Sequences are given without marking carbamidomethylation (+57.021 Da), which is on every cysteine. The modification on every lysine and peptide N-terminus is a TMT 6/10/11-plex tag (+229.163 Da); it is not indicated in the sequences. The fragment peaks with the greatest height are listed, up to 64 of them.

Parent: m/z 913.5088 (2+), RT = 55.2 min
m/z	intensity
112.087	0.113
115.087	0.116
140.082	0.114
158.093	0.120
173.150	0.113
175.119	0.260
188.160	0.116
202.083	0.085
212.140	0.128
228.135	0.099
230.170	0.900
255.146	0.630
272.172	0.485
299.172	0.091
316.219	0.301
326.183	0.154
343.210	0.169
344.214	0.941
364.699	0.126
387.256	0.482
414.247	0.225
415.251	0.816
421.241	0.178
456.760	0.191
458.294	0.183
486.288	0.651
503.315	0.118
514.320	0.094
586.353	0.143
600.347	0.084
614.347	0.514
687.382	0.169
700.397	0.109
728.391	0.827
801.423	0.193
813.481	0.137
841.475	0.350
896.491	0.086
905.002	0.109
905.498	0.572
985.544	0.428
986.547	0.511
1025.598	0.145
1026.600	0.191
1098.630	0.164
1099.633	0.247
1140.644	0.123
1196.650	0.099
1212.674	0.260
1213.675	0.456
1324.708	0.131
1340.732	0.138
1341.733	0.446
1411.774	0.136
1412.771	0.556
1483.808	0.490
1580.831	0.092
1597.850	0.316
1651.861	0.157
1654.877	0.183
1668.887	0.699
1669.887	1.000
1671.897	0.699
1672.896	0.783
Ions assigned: y1 = 175.119; y2 = 272.172; y3 = 343.210; y4 = 414.247; y6 = 600.347; y7 = 687.382; y8 = 801.423; y10 = 985.544; y11 = 1098.630; y12 = 1212.674; y13 = 1340.732; y14 = 1411.774; b1 = 344.214; b2 = 415.251; b3 = 486.288; b4 = 614.347; b5 = 728.391; b6 = 841.475; b8 = 1025.598; b12 = 1412.771; b13 = 1483.808; y1-NH3 = 158.093; y2-NH3 = 255.146; y3-NH3 = 326.183; y9-H2O = 896.491; a1 = 316.219; a2 = 387.256; a3 = 458.294; a4 = 586.353; a5 = 700.397; a6 = 813.481; precursor-NH3^2+ = 905.002; internal-NS = 202.083; internal-NI = 228.135; internal-NIA = 299.172; imm. R-NH3 = 112.087; intact tag = 230.170; y10 M+1 = 986.547
Possible identities:
1) NAAQNIALNSSVAAPR - firm
Modifications: only the fixed ones | Molecular formula: C74[13C]4H133N24[15N]O25 | Bond coverage: 13 of 15 | Protein: LD43819p (Dmel\CG1416, Q9V9Q4) | Location: 192-207 | Stretches of unproven order: A7-L8, S11-V12

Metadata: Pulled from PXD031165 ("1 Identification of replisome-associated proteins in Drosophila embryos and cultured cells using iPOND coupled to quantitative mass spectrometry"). The sample comes from Drosophila melanogaster. Experimental condition: extract: iPOND streptavidin pull-down of EdU-labelled nascent chromatin; multiplexed conditions: EdU pulse and thymidine chase replicates. The peptides come from proteins digested with trypsin. Spectra were acquired by HCD fragmentation.